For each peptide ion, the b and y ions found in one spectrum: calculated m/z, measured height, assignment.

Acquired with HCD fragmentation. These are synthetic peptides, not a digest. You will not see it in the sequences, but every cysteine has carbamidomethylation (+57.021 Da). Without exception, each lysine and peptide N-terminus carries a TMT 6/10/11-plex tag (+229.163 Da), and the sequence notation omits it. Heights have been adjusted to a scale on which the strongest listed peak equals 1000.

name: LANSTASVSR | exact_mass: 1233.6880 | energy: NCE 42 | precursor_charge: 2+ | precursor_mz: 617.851
#	mz	intensity	ion
1	175.119	1000	y1
2	262.151	100	y2
3	343.254	400	b1
4	361.219	80	y3
5	414.291	180	b2
6	528.334	170	b3
7	615.366	140	b4
8	620.336	70	y6
9	707.368	110	y7
10	716.414	210	b5
11	787.451	160	b6
12	821.411	120	y8
13	874.483	310	b7
14	892.448	380	y9

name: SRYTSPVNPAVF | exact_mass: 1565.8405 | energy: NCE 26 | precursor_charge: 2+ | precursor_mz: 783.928
#	mz	intensity	ion
1	265.155	40	y2
2	433.245	100	y4
3	510.787	30	b7++
4	547.287	20	y5
5	567.809	250	b8++
6	616.335	190	b9++
7	651.854	1000	b10++
8	701.388	870	b11++
9	737.414	10	b4
10	743.409	10	y7
11	824.446	30	b5
12	1020.568	90	b7
13	1134.610	330	b8
14	1302.700	50	b10

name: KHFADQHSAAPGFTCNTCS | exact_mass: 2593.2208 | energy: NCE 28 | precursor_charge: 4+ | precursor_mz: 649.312
#	mz	intensity	ion
1	106.050	100	y1
2	266.081	1000	y2
3	367.128	140	y3
4	441.584	80	b7+++
5	470.595	190	b8+++
6	494.274	280	b9+++
7	517.953	800	b10+++
8	529.313	510	b5++
9	569.311	310	b12+++
10	593.343	180	b6++
11	618.333	540	b13+++
12	652.016	450	b14+++
13	661.872	160	b7++
14	705.388	140	b8++
15	740.907	220	b9++
16	743.374	160	b16+++
17	776.425	970	b10++
18	777.056	80	b17+++
19	1043.392	80	y9

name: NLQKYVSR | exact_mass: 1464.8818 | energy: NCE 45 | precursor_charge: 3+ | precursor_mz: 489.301
#	mz	intensity	ion
1	175.119	1000	y1
2	262.151	190	y2
3	344.213	770	b1
4	361.219	120	y3
5	441.274	40	y5++
6	457.297	470	b2
7	471.810	690	b4++
8	505.303	50	y6++
9	524.283	190	y4
10	553.342	170	b5++
11	561.845	60	y7++
12	585.356	440	b3
13	602.876	30	b6++
14	881.541	20	y5
15	1009.599	30	y6

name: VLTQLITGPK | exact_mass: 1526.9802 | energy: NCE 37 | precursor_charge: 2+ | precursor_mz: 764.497
#	mz	intensity	ion
1	329.239	940	b1
2	376.276	160	y1
3	442.323	580	b2
4	473.328	600	y2
5	530.350	860	y3
6	543.370	390	b3
7	631.398	1000	y4
8	671.429	700	b4
9	744.482	480	y5
10	784.513	770	b5
11	857.566	290	y6
12	897.597	420	b6
13	985.624	140	y7
14	998.645	230	b7
15	1055.666	90	b8
16	1086.672	270	y8
17	1199.756	240	y9

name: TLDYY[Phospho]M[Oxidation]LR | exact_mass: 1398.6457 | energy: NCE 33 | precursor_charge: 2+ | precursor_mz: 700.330
#	mz	intensity	ion
1	175.119	550	y1
2	288.203	120	y2
3	331.218	330	b1
4	444.302	230	b2
5	559.329	1000	b3
6	722.392	210	b4
7	841.331	270	y5
8	956.358	70	y6
9	965.422	180	b5
10	1069.442	60	y7
11	1112.457	80	b6
12	1225.541	60	b7

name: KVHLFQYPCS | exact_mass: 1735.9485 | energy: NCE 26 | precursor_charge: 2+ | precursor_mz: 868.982
#	mz	intensity	ion
1	266.081	70	y2
2	363.133	670	y3
3	526.197	160	y4
4	542.358	180	b5++
5	587.428	60	b1
6	606.387	750	b6++
7	654.255	20	y5
8	686.497	60	b2
9	687.919	1000	b7++
10	736.445	60	b8++
11	801.324	20	y6
12	816.460	120	b9++
13	823.555	90	b3
14	936.639	90	b4
15	1051.467	20	y8
16	1083.708	80	b5
17	1211.766	150	b6
18	1374.830	180	b7

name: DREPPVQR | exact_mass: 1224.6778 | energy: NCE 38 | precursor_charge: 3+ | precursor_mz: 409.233
#	mz	intensity	ion
1	175.119	540	y1
2	250.153	70	y4++
3	251.153	1000	b2++
4	298.679	150	y5++
5	303.178	140	y2
6	315.674	460	b3++
7	345.197	200	b1
8	364.200	570	b4++
9	402.246	130	y3
10	412.727	340	b5++
11	441.251	210	y7++
12	462.261	180	b6++
13	499.299	740	y4
14	501.298	70	b2
15	526.290	120	b7++
16	596.352	900	y5
17	725.394	80	y6

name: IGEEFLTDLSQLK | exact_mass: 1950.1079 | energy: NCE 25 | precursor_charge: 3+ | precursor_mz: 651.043
#	mz	intensity	ion
1	309.213	60	y3++
2	352.729	80	y4++
3	376.276	1000	y1
4	489.360	790	y2
5	529.318	40	b3
6	617.418	460	y3
7	658.361	170	b4
8	704.450	610	y4
9	805.429	480	b5
10	817.534	70	y5
11	918.513	330	b6
12	932.561	70	y6
13	1019.561	100	b7
14	1033.609	60	y7
15	1134.588	660	b8
16	1247.672	150	b9
17	1334.704	80	b10

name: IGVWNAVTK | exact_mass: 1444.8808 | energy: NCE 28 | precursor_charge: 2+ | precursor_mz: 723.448
#	mz	intensity	ion
1	343.254	940	b1
2	376.276	580	y1
3	400.276	320	b2
4	477.323	580	y2
5	499.344	940	b3
6	576.392	470	y3
7	647.429	450	y4
8	685.423	410	b4
9	761.472	650	y5
10	799.466	380	b5
11	870.503	360	b6
12	947.551	910	y6
13	969.572	420	b7
14	1070.620	200	b8
15	1103.641	1000	y8

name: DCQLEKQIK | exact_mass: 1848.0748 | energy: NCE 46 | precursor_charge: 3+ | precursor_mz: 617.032
#	mz	intensity	ion
1	345.197	920	b1
2	376.276	980	y1
3	487.842	110	y4++
4	489.360	440	y2
5	505.228	560	b2
6	616.839	230	b6++
7	617.418	400	y3
8	633.286	1000	b3
9	680.868	170	b7++
10	746.370	620	b4
11	752.950	60	y8++
12	875.413	710	b5
13	974.676	70	y4